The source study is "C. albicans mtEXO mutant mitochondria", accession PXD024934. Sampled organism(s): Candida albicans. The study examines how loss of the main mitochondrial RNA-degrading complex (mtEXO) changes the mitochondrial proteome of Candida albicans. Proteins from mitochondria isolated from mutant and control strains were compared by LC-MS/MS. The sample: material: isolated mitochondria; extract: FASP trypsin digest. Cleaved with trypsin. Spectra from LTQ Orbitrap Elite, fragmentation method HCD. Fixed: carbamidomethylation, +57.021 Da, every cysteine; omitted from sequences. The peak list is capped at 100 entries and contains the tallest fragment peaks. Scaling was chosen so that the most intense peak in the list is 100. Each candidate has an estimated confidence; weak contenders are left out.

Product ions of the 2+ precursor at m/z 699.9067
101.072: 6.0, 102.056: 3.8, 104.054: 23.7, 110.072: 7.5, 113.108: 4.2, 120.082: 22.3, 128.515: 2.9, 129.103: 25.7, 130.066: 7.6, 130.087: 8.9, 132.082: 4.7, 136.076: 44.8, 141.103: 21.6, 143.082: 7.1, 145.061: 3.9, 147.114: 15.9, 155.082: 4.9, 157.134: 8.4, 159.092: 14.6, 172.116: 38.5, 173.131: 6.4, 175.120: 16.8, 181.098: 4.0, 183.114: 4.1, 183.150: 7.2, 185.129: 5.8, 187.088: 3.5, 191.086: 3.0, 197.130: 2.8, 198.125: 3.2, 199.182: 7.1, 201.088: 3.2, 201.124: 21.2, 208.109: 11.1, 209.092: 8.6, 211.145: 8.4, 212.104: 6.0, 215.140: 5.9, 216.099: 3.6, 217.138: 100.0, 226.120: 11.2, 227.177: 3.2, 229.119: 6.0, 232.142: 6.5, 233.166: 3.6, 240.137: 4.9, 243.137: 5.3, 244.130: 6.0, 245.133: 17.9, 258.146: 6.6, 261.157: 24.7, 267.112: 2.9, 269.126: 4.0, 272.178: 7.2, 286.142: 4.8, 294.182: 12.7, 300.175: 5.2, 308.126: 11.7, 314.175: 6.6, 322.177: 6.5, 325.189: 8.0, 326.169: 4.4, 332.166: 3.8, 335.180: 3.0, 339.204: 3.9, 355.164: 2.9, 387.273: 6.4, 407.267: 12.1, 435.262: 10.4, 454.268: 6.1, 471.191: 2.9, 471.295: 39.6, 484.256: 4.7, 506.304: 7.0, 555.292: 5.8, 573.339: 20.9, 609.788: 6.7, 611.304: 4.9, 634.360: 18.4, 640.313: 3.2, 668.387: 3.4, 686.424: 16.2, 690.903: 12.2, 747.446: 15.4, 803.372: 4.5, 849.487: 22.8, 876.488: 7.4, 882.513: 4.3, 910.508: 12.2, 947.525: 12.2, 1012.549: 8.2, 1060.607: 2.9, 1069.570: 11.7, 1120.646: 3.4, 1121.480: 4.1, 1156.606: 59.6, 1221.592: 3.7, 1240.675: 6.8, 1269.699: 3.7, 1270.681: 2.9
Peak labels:
y1	147.114
y2	261.157
y4	471.295
y5	634.360
y6	747.446
y7	876.488
y8	947.525
y9	1060.607
b2	226.120
b3	339.204
y1-H2O	129.103
y1-NH3	130.087
y2-NH3	244.130
y4-NH3	454.268
b2-H2O	208.109
b2-NH3	209.092
b3-NH3	322.177
b4-NH3	435.262
b5-NH3	506.304
b8-H2O	910.508
b10-H2O	1120.646
a1	101.072
a2	198.125
p-H2O²⁺	690.903
int(LAE)	314.175
int(PLN)	325.189
imm E	102.056
imm Y	136.076
Assignment: QPLLAEIYPLNK (99%)
Modified residues: none | Calculated mass: 1397.7919 Da | Explained intensity: 32% | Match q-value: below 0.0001 | Protein: Small ribosomal subunit protein uS7m (CAALFM_C505250CA, Q5AK02) | Protein positions: 35-46 | Taxon: Candida albicans | Order not shown by the fragments: Q1-P2, P9-L10
Probable second peptide in the scan: MISGYYLGEVLR [z=2] - y1 175.120, b2 245.133, b3 332.166, y3 387.273, y5 573.339, y6 686.424, y7 849.487, y8 1012.549, y9 1069.570, y10 1156.606, y11 1269.699